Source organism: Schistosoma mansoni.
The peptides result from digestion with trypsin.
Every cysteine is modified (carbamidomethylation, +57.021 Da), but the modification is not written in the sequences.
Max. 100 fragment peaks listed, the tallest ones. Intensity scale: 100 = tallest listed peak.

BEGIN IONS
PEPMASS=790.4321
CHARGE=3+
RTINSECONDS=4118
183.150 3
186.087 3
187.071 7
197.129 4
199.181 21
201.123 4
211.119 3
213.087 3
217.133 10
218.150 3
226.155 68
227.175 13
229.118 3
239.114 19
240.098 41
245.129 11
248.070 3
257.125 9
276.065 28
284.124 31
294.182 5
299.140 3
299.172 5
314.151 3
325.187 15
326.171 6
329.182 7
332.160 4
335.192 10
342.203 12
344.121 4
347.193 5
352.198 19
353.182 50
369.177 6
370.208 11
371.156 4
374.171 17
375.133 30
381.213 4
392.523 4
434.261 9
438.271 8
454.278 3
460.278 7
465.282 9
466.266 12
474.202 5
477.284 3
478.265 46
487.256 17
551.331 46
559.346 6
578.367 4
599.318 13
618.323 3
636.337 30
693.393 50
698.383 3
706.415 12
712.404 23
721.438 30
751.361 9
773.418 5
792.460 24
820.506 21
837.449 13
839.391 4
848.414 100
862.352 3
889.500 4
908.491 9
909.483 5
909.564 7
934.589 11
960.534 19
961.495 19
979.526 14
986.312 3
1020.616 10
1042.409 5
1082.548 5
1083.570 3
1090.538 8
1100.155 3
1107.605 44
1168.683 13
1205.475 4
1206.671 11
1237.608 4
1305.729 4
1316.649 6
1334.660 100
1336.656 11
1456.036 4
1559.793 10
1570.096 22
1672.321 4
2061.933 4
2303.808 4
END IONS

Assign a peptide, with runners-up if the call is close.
{"QQLILDVPKPFELPDGTPSFK": "99%"}

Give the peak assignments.
| m/z | ion |
|---|---|
| 197.129 | int VP |
| 199.181 | int LI-CO |
| 201.123 | int LD-CO |
| 213.087 | int PD |
| 217.133 | int PF-CO |
| 226.155 | int PK |
| 227.175 | int LI |
| 229.118 | int LD |
| 239.114 | b2-H2O |
| 240.098 | b2-NH3 |
| 245.129 | int PF |
| 257.125 | b2 |
| 294.182 | y2 |
| 314.151 | int PSF-H2O |
| 326.171 | int LPD |
| 332.160 | int PSF |
| 342.203 | int ILD |
| 352.198 | b3-H2O |
| 353.182 | b3-NH3 |
| 370.208 | b3 |
| 371.156 | int PDGT |
| 374.171 | int PFE |
| 381.213 | y3 |
| 465.282 | b4-H2O |
| 466.266 | b4-NH3 |
| 478.265 | y4 |
| 487.256 | int PFEL |
| 578.367 | b5-H2O |
| 599.318 | int PKPFE |
| 618.323 | y6-H2O |
| 636.337 | y6 |
| 693.393 | b6-H2O |
| 712.404 | int PKPFEL |
| 751.361 | y7 |
| 792.460 | b7-H2O |
| 848.414 | y8 |
| 961.495 | y9 |
| 1090.538 | y10 |
| 1237.608 | y11 |
| 1316.649 | y12-H2O |
| 1334.660 | y12 |
Apparently also in the isolation window: DCVVFAVENIVTSK (2+), giving b2 276.065, y3 335.192, b3 375.133, y4 434.261, b4 474.202, y8 889.500, y9 960.534, y10 1107.605, y11 1206.671